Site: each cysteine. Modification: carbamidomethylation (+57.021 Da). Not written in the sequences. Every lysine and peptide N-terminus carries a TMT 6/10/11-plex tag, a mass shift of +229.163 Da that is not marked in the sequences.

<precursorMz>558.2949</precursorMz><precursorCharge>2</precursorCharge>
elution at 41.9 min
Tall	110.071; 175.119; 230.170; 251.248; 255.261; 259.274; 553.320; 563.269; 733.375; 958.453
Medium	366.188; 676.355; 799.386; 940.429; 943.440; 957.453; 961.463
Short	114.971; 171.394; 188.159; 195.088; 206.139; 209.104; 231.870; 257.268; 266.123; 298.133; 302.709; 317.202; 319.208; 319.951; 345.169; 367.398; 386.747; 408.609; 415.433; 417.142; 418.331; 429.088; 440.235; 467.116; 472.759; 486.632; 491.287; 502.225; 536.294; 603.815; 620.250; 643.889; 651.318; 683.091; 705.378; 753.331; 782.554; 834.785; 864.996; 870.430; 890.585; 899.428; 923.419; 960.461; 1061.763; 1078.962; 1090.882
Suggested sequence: SMDLGHAR, probability 0.99
Modified residues: only the fixed ones | Monoisotopic mass: 1114.5756 Da | Share of listed intensity explained: 45% | Precursor neutral mass: 1114.575 Da | Order taken from the database: M2-D3
Matched peaks: immonium H 110.071, y(1) 175.119, GH internal 195.088, HA internal 209.104, cleaved tag 230.170, GHA internal 266.123, b(1) 317.202, y(3)-NH3 366.188, y(4) 440.235, y(5)-NH3 536.294, y(5) 553.320, b(3) 563.269, y(6)-NH3 651.318, b(4) 676.355, a(5) 705.378, b(5) 733.375, y(7) 799.386, b(6) 870.430

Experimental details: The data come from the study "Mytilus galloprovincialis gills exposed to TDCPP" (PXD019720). Organism: Mytilus galloprovincialis. The sample was digested using trypsin. Tandem mass spectra were obtained on LTQ Orbitrap Elite.